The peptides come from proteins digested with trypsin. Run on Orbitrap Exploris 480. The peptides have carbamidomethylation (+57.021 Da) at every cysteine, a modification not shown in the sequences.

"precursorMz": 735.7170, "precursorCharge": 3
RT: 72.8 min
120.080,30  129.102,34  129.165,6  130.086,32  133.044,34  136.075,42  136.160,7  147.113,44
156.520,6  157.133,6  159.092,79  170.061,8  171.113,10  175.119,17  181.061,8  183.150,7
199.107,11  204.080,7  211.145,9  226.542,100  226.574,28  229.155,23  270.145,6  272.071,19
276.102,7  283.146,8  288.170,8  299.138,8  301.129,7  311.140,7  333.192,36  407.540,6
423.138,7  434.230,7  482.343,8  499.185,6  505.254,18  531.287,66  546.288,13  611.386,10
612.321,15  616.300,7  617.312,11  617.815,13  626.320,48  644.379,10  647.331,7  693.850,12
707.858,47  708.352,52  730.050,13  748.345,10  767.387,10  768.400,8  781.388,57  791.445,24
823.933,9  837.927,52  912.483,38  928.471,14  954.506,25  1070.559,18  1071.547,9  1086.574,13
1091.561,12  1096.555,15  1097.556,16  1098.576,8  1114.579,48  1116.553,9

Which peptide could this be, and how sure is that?
RIIVEGEDTTHYFLPTWK
Reliability: secure

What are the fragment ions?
{"120.080": "imm. F", "129.102": "y1-H2O", "130.086": "y1-NH3", "136.075": "imm. Y", "147.113": "y1", "159.092": "imm. W", "171.113": "internal PT-CO", "183.150": "internal LP-CO", "199.107": "internal PT", "211.145": "internal LP", "283.146": "internal YF-CO", "301.129": "internal HY", "311.140": "internal YF", "333.192": "y2", "482.343": "b4", "531.287": "y4", "546.288": "y8²⁺", "611.386": "b5", "617.312": "b11-H2O²⁺", "617.815": "b11-NH3²⁺", "626.320": "b11²⁺", "644.379": "y5", "647.331": "y10²⁺", "707.858": "b12²⁺", "730.050": "p-NH3³⁺", "781.388": "b13²⁺", "791.445": "y6", "837.927": "b14²⁺", "912.483": "b8", "928.471": "b16-NH3²⁺", "954.506": "y7", "1086.574": "a10", "1091.561": "y8", "1096.555": "b10-H2O", "1097.556": "b10-NH3", "1114.579": "b10"}

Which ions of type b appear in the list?
b4, b5, b8, b10, b11, b12, b13 and b14.

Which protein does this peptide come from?
Peptide ABC transporter ATP-binding protein (CBS1_10015, A0ABX5QU85), residues 89 to 106.

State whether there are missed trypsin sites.
It contains 1, located after R1.